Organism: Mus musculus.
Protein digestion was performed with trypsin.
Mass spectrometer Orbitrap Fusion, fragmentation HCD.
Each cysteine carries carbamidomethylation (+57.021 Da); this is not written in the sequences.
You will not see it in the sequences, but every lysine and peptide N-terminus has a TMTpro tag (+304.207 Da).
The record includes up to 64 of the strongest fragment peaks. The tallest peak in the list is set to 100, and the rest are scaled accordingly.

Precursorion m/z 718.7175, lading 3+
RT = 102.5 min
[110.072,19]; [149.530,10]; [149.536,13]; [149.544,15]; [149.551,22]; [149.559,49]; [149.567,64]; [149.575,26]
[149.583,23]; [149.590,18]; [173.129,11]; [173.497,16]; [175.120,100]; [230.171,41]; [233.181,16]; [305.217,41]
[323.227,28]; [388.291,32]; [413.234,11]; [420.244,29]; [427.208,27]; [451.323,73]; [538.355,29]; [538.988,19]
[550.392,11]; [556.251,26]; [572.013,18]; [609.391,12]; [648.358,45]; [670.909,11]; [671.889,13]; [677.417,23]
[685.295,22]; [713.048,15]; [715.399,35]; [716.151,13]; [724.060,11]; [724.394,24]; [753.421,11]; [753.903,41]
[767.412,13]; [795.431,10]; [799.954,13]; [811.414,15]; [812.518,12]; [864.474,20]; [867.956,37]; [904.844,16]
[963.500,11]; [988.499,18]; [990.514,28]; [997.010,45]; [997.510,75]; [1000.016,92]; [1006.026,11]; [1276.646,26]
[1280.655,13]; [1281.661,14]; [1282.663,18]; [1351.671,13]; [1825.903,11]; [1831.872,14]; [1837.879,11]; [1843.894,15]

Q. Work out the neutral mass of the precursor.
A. That works out to 2153.131 Da: (m/z − 1.00728) × 3.

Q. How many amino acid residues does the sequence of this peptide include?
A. It contains 12 residues.

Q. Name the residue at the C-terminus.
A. Arginine, R.

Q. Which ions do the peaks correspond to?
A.
m/z 175.12: y1
m/z 427.21: y3
m/z 556.25: y4
m/z 685.30: y5
m/z 753.90: y9 2+
m/z 811.41: y10 2+
m/z 867.96: y11 2+
m/z 420.24: b1
m/z 648.36: b3
m/z 795.43: b4
m/z 670.91: b6 2+
m/z 799.95: b8 2+
m/z 864.47: b9 2+
m/z 990.51: b11 2+
m/z 713.05: prec-NH3 3+
m/z 110.07: imm(H)
m/z 305.22: tag ion

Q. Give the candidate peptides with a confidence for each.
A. DIDFLKEEEHDR (prob. 99%)

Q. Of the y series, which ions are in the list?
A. y1, y3, y4, y5, y9, y10 and y11.